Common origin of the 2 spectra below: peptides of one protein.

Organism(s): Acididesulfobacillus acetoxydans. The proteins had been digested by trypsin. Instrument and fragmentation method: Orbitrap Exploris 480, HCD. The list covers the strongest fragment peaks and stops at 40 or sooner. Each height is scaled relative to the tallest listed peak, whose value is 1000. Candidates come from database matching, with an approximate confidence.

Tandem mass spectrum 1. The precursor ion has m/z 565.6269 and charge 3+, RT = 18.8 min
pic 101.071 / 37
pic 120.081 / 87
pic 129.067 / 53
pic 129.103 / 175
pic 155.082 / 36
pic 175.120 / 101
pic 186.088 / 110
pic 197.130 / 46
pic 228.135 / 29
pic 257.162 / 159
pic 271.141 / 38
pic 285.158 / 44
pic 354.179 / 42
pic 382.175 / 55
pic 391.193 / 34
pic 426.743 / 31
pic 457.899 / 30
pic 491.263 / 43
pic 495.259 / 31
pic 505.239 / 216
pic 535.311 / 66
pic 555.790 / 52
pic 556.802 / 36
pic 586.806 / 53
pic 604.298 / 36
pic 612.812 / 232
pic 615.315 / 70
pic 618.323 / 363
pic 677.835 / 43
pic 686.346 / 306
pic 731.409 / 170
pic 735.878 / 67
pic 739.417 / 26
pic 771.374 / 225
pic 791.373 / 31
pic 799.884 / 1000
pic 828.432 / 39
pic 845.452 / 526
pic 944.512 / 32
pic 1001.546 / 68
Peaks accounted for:
- y1 +R, 175.120
- y7++, 426.743
- y8++ +E, 491.263
- y9++ +E, 555.790
- y10++ +N, 612.812
- y11++ +F, 686.346
- y11+++, 457.899
- y12++ +V, 735.878
- b10++, 604.298
- y11-NH3++, 677.835
- a2, 197.130
- Q immonium, 101.071
- F immonium, 120.081
Best hit: (-17.03)-QIVFNEEARHALER 99%
Apparently also in the isolation window: GAGVNLLNTDR, charge 2, m/z 565.31; its peaks: b2 129.067, b3 186.088, b4 285.158, y3 391.193, y4 505.239, y5 618.323, y6 731.409, b8 739.417, y7 845.452, y9 1001.546

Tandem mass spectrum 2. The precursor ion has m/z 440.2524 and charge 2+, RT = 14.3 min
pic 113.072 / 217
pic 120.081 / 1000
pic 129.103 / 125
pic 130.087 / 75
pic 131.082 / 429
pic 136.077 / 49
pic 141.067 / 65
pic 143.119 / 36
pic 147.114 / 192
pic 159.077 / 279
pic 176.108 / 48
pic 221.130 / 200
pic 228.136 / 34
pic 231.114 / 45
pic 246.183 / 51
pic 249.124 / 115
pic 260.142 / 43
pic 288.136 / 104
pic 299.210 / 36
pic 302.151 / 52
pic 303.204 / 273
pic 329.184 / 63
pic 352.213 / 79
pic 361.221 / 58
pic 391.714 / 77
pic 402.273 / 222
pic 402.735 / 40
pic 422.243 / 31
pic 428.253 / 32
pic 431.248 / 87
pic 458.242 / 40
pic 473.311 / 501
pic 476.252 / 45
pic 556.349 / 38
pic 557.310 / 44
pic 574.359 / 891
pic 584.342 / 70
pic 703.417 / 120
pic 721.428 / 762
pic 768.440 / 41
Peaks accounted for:
- y1 +K, 147.114
- y2 +V, 246.183
- y3 +G, 303.204
- y4 +V, 402.273
- y5 +A, 473.311
- y6 +T, 574.359
- y7 +F, 721.428
- y7++, 361.221
- b2 +GT, 159.077
- y1-H2O, 129.103
- y1-NH3, 130.087
- y6-H2O, 556.349
- y7-H2O, 703.417
- y7-H2O++, 352.213
- y8-H2O++, 402.735
- b2-H2O, 141.067
- b3-H2O, 288.136
- a2, 131.082
- precursor-H2O++, 431.248
- TF-CO internal, 221.130
- AVG internal, 228.136
- TF-H2O internal, 231.114
- TF internal, 249.124
- TAVG internal, 329.184
- F immonium, 120.081
Best hit: GTFTAVGVK 99%

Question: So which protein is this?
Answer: Chaperonin GroEL (groEL, A0A8S0XW11).

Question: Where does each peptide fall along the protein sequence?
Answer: QIVFNEEARHALER (4-17), GTFTAVGVK (267-275).

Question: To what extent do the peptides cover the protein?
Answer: 4% coverage, from 23 of 546 residues.